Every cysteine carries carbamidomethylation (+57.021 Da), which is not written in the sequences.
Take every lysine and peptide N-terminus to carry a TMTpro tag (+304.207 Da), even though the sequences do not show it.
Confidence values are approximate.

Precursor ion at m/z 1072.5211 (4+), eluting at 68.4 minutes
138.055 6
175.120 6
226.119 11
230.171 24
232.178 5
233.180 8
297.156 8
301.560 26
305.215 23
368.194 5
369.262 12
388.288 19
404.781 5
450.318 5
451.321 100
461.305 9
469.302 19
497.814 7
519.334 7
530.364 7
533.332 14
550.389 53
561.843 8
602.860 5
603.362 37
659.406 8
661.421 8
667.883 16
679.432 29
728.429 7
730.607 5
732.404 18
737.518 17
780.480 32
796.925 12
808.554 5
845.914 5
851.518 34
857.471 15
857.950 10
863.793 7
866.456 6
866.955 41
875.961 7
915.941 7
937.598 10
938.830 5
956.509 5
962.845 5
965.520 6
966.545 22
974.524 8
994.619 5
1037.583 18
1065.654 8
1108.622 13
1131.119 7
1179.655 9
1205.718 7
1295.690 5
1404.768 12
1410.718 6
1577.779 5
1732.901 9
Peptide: KAEGAGT[Phospho]EEEGT[Phospho]PKES[Phospho]EPQAAADATEVK
ID confidence: firm, 99%
Mods: phosphorylation on T7, phosphorylation on T12 and phosphorylation on S16; Calculated monoisotopic mass: 4286.0428 Da; Precursor mass error: +2.9 ppm; Intensity explained: 69%; Backbone bonds with an ion: 17 of 27; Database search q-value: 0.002; Protein match: Brain acid soluble protein 1 (Basp1, Q91XV3); Neutral mass: 4286.055 Da; Residues the ladder does not order: T7-E10, G11-E17, P18-Q19
Fragment ions: 226.119 -> internal-PQ | 297.156 -> internal-PQA | 305.215 -> whole tag | 368.194 -> internal-PQAA | 369.262 -> b(1)(2+) | 404.781 -> b(2)(2+) | 451.321 -> y(1) | 469.302 -> b(3)(2+) | 497.814 -> b(4)(2+) | 530.364 -> internal-PK | 533.332 -> b(5)(2+) | 550.389 -> y(2) | 561.843 -> b(6)(2+) | 603.362 -> b(7)-H3PO4(2+) | 659.406 -> internal-PKE | 661.421 -> y(3)-H2O | 667.883 -> b(8)-H3PO4(2+) | 679.432 -> y(3) | 732.404 -> b(9)-H3PO4(2+) | 737.518 -> b(1) | 780.480 -> y(4) | 796.925 -> b(10)-H3PO4(2+) | 808.554 -> b(2) | 845.914 -> b(10)(2+) | 851.518 -> y(5) | 915.941 -> b(12)-H3PO4(2+) | 937.598 -> b(3) | 966.545 -> y(6) | 994.619 -> b(4) | 1037.583 -> y(7) | 1065.654 -> b(5) | 1108.622 -> y(8) | 1131.119 -> y(16)-H3PO4(2+) | 1179.655 -> y(9) | 1205.718 -> b(7)-H3PO4 | 1404.768 -> y(11)

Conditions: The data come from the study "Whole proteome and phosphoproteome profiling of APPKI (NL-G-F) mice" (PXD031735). Origin (species): Mus musculus. Recorded for this sample: material: brain. Digestion enzyme: trypsin. Acquisition: HCD on Q Exactive HF.